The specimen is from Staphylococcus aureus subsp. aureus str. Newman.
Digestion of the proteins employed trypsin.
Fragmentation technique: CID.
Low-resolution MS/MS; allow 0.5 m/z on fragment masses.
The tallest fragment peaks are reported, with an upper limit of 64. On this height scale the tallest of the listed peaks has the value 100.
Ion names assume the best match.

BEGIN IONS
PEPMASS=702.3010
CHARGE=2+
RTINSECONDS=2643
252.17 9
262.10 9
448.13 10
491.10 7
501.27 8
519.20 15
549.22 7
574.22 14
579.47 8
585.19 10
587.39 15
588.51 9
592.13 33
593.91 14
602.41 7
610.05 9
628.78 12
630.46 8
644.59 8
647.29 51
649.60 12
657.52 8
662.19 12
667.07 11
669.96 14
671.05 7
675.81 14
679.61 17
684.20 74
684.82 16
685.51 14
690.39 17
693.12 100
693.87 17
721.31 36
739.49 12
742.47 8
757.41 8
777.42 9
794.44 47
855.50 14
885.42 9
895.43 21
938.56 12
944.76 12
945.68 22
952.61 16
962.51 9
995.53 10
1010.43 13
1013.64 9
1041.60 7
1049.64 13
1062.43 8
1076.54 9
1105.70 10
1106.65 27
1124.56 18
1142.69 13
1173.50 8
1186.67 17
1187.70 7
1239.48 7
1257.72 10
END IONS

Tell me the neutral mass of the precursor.
Neutral mass: 1402.587 Da; formula: (m/z − 1.00728) × 2.

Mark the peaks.
ion	m/z
parent-H2O++	693.12
y6+	647.29
y7+	794.44
b5-H2O+	592.13
y8+	895.43
b10-H2O+	1124.56
y5+	519.20
y10++	587.39
y9+	1010.43
b11++ or y11-H2O++	628.78
y4+	448.13
b9-H2O+	995.53
b7+	885.42
y2+	262.10
b6+	757.41
y10+	1173.50
y5-H2O+	501.27
b11-NH3+	1239.48
b4-H2O+	491.10

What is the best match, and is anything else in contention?
ETYDTFKAGENE (confidence 0.99)

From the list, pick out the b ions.
b6 and b7.